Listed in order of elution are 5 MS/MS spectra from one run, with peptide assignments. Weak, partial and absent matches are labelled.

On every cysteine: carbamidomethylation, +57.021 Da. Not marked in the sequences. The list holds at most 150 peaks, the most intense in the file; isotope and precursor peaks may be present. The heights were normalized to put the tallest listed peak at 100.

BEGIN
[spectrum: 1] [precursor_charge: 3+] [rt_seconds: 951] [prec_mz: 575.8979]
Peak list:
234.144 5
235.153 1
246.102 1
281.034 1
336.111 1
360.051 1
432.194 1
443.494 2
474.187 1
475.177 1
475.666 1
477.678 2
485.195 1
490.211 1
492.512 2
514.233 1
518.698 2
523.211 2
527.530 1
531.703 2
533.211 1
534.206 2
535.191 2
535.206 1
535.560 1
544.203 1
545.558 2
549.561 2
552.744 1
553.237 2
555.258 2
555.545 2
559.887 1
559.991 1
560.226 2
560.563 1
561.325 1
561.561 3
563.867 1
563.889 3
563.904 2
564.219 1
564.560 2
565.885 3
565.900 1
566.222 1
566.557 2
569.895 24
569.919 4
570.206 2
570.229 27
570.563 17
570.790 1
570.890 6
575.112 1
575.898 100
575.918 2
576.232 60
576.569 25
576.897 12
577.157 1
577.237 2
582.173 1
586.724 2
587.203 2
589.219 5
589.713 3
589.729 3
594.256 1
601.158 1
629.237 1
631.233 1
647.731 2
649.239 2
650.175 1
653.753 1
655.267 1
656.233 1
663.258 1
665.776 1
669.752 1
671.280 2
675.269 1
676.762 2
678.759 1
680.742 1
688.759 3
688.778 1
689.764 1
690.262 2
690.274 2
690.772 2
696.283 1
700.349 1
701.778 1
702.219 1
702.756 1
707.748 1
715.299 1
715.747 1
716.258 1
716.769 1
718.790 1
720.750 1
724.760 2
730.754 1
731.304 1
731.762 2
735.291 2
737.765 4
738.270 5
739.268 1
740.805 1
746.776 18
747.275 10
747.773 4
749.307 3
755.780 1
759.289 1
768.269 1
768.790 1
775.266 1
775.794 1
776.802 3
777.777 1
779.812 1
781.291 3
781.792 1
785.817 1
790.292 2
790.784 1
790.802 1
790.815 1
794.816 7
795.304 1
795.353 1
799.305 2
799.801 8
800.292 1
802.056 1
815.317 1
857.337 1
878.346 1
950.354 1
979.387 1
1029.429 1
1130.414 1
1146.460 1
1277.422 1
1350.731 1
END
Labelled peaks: no assignments
Assignment: no confident match

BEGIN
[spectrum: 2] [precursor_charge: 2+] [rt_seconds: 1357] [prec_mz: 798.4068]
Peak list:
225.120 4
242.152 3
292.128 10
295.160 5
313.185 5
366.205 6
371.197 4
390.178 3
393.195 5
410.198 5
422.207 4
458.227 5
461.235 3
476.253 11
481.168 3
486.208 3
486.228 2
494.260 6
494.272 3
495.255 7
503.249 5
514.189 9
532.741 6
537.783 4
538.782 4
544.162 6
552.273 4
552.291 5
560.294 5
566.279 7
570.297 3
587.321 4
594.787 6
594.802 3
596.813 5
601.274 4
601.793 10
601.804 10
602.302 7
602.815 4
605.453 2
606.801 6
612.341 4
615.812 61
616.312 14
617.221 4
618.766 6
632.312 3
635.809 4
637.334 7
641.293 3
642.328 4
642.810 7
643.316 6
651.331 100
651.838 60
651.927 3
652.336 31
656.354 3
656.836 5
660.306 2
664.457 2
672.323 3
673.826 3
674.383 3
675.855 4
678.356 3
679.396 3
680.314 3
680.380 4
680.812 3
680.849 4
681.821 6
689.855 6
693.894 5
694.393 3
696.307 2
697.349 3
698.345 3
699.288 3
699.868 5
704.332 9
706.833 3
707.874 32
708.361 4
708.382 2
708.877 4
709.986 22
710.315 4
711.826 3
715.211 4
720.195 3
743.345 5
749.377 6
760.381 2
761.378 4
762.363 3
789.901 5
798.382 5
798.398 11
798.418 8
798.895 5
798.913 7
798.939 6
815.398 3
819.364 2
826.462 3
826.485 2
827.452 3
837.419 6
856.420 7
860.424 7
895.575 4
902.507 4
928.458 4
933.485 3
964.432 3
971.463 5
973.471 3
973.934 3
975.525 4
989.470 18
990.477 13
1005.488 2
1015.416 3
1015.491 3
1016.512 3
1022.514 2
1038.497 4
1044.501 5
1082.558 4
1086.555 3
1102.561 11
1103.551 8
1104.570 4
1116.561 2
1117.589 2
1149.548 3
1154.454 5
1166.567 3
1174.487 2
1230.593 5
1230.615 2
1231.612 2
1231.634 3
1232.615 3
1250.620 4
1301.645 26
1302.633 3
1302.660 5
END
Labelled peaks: 295.160 y2+, 366.205 y3+, 494.260 y4+, 837.419 y7+, 860.424 b8+, 989.470 b9+, 1102.561 b10+, 1230.593 b11+, 615.812 b11++, 1301.645 b12+, 651.331 b12++, 707.874 b13++, 476.253 y4-H2O+, 422.207 b8-NH3++, 971.463 b9-H2O+, 486.228 b9-H2O++, 606.801 b11-H2O++, 642.328 b12-H2O++, 642.810 b12-NH3++, 789.901 prec-NH3++, 242.152 IQ internal, 313.185 IQA internal, 616.312 b11++ M+1, 643.316 b12-NH3++ M+1, 651.838 b12++ M+1, 652.336 b12++ M+2, 708.382 b13++ M+1, 990.477 b9+ M+1
Assignment: VSGDRPFTEIQAIY - near certain
Modifications: none
Calculated mass: 1594.7991 Da
Precursor mass error: -0.0 ppm
Matched intensity: 46%
Stretches of unproven order: V1-F7

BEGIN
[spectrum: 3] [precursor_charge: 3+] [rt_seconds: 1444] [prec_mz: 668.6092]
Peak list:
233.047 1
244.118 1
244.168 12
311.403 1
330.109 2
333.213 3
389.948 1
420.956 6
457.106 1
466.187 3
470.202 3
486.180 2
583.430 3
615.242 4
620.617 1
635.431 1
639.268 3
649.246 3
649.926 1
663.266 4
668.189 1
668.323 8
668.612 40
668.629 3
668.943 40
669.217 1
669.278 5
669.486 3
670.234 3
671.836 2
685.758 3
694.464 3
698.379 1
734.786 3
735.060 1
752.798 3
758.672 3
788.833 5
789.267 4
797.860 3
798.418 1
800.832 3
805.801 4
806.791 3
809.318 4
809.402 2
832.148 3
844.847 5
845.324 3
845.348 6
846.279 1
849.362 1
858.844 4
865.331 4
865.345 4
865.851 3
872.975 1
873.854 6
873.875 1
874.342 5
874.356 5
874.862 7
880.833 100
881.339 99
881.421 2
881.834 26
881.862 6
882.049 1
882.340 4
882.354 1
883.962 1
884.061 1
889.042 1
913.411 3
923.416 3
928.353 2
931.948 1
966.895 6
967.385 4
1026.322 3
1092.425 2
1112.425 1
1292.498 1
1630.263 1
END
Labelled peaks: 244.168 y2+, 913.411 y7+, 873.854 y13++, 966.895 y14++, 928.353 b7+, 734.786 y11-NH3++, 865.345 y13-NH3++, 668.612 prec+++, 668.943 prec+++ M+1, 669.278 prec+++ M+2, 865.851 y13-NH3++ M+1, 874.356 y13++ M+1, 874.862 y13++ M+2
Assignment: AWFNEIEYYNYNDPK + a calcium ion in place of two protons (+37.947 Da) (site open) - toss-up

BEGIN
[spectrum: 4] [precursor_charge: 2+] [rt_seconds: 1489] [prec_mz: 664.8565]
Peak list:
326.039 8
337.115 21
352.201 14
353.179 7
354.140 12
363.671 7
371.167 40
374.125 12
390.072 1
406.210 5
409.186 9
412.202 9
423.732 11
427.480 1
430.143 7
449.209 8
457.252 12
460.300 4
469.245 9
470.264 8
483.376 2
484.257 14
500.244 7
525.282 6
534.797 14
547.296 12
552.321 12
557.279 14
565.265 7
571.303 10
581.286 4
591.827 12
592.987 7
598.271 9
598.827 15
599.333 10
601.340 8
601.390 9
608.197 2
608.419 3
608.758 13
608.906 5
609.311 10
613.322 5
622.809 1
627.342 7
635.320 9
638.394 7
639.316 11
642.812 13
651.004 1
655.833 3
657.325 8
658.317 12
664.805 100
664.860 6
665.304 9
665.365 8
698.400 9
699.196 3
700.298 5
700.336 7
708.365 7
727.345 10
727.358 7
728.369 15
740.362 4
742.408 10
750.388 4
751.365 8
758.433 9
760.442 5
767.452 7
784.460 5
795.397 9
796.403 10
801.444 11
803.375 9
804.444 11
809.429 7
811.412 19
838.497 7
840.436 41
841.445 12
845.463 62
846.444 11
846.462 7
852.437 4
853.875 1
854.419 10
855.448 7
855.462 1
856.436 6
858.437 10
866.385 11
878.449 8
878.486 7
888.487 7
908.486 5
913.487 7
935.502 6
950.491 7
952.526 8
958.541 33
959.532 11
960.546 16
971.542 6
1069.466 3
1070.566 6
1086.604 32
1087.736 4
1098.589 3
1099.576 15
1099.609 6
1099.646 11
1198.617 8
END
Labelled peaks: 457.252 y3+, 627.342 y5+, 698.400 y6+, 845.463 y7+, 958.541 y8+, 1086.604 y9+, 371.167 b3+, 484.257 b4+, 552.321 y4-H2O+, 354.140 b3-NH3+, 613.322 b5-H2O+, 855.448 b8-NH3+, 664.860 prec++, 665.365 prec++ M+1, 846.462 y7+ M+1
Assignment: NQQIFAGLFYK - near certain
Modifications: none
Calculated mass: 1327.6925 Da
Precursor mass error: +4.5 ppm
Matched intensity: 22%
Stretches of unproven order: N1-Q2, G7-L8, F9-K11

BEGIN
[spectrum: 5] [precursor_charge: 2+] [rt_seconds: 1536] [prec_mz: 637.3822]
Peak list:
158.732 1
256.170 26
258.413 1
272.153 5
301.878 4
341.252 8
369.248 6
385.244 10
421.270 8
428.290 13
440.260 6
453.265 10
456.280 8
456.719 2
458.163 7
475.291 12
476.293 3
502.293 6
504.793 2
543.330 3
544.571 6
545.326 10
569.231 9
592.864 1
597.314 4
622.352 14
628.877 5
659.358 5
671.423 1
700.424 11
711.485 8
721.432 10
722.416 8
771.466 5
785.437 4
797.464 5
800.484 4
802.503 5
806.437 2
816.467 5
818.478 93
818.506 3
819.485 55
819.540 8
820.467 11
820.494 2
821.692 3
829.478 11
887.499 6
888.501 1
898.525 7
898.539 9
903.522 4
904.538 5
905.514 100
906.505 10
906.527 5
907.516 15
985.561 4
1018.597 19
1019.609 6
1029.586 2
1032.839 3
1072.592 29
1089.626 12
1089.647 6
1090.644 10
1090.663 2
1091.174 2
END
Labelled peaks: 475.291 y4+, 622.352 y5+, 721.432 y6+, 818.478 y7+, 905.514 y8+, 453.265 y8++, 1018.597 y9+, 1089.626 y10+, 545.326 y10++, 256.170 b3+, 369.248 b4+, 456.280 b5+, 800.484 y7-H2O+, 887.499 y8-H2O+, 1072.592 y10-NH3+, 592.864 y11-H2O++, 428.290 a5+, 628.877 prec-NH3++, 385.244 LALS internal, 476.293 y4+ M+1, 819.485 y7+ M+1, 820.494 y7+ M+2, 888.501 y8-H2O+ M+1, 1019.609 y9+ M+1
Assignment: ALALSPVFNLTK - near certain
Modifications: none
Calculated mass: 1272.7442 Da
Precursor mass error: +4.5 ppm
Matched intensity: 64%
Stretches of unproven order: A1-L2, N9-K12

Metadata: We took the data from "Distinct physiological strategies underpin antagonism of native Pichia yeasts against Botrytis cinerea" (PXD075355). Species in the dataset: Pichia kudriavzevii and Pichia kluyveri. The study examines the physiological strategies by which native Pichia yeasts antagonise the grey mould fungus Botrytis cinerea. Proteomes of Pichia kluyveri and Pichia kudriavzevii grown in mono-culture were profiled by label-free proteomics; only one run per species is deposited here. Tryptic peptides (200 ng) separated on nanoElute C18 column with 20-min gradient; timsTOF Pro 2, DDA-PASEF, m/z 100–1700, label-free; identification with PEAKS. Recorded for this sample: material: cells from culture; treatment: mono-culture. The proteins underwent trypsin digestion. MS/MS acquired on timsTOF Pro.